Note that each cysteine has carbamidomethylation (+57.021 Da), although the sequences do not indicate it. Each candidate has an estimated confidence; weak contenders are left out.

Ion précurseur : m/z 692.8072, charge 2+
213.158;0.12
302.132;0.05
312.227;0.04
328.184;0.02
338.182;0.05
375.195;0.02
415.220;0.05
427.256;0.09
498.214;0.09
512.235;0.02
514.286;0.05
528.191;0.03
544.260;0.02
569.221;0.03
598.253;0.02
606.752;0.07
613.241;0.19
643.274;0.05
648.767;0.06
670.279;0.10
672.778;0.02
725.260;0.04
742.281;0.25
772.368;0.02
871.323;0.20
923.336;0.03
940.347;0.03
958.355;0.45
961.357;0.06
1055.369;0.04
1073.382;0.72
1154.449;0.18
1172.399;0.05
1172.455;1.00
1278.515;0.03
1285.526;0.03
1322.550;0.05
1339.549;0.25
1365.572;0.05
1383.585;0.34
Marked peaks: 338.18 (y2 +YR); 498.21 (y3 +C); 613.24 (y4 +D); 742.28 (y5 +E); 871.32 (y6 +E); 958.36 (y7 +S); 1073.38 (y8 +D); 1172.46 (y9 +V); 1285.53 (y10 +I); 643.27 (y10++); 213.16 (b2 +VI); 312.23 (b3 +V); 427.26 (b4 +D); 514.29 (b5 +S); 772.37 (b7 +EE); 725.26 (y5-NH3); 940.35 (y7-H2O); 1055.37 (y8-H2O); 528.19 (y8-H2O++); 1154.45 (y9-H2O); 302.13 (internal VDS); 328.18 (internal IVD); 415.22 (internal IVDS)
Candidate: VIVDSEEDCYR
Reliability: 99%
Modifications: only the fixed ones
Chemical formula: C57H89N15O23S
Monoisotopic mass: 1383.5976 Da
Precursor mass error: +1.6 ppm
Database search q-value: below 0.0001
Source protein: GTP pyrophosphokinase rsh (spoT, A0A0H3C9W6)
Protein positions: 285-295
Residues whose order the peaks leave open: Y10-R11

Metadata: Species sampled: Caulobacter vibrioides NA1000. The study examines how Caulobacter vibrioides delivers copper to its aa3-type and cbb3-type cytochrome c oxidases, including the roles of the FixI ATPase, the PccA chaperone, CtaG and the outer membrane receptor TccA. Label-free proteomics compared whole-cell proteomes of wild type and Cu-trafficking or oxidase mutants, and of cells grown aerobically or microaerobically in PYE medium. Sample conditions: strain: NA1000; material: whole cells. Protease for the digest: trypsin. Run on timsTOF Pro.